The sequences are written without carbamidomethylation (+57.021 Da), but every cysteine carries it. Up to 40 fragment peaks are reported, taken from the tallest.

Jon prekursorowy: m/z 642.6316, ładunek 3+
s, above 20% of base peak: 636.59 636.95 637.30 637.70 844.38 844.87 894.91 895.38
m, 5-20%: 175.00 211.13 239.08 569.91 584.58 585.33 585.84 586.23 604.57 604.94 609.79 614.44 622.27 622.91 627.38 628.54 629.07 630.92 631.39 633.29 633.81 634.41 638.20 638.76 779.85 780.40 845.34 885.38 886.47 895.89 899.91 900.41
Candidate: HTESSSRGQAASSHEQAR
Assignment confidence: 0.90
Chemical formula: C74H120N30O31 | Calculated mass: 1924.8736 Da | Error: -0.3 ppm | Bond coverage: 6 of 17 | Protein's organism: Homo sapiens | Precursor neutral mass: 1924.873 Da | Order not shown by the fragments: R7-A10, A11-A17
Annotated peaks:
m/z 175.00: y1+
m/z 211.13: a2+
m/z 239.08: b2+
m/z 622.27: y5-H2O+
m/z 629.07: b6+
m/z 636.95: prec-H2O+++
m/z 779.85: y15++
m/z 844.87: y16++
m/z 885.38: y8+
m/z 895.38: y17++

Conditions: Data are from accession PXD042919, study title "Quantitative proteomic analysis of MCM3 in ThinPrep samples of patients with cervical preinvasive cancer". Organism of origin: Homo sapiens. Pilot clinical proteomics study testing whether proteins measured in residual ThinPrep cervical cytology samples (notably MCM3 and EVPL) can discriminate women with no lesion (NILM), ASC-US and low-grade lesion or worse (≥LSIL). These runs are the label-free DDA shotgun analyses of individual patient ThinPrep samples, measured in monthly batches on two Orbitrap instruments; targeted PRM was used for quantification. Sample details: material: cervical cytology cells (ThinPrep liquid-based sample); method: Orbitrap Fusion, DDA. Proteins were subjected to digestion with trypsin. Fragments were measured at unit resolution, so match them within 0.5 m/z.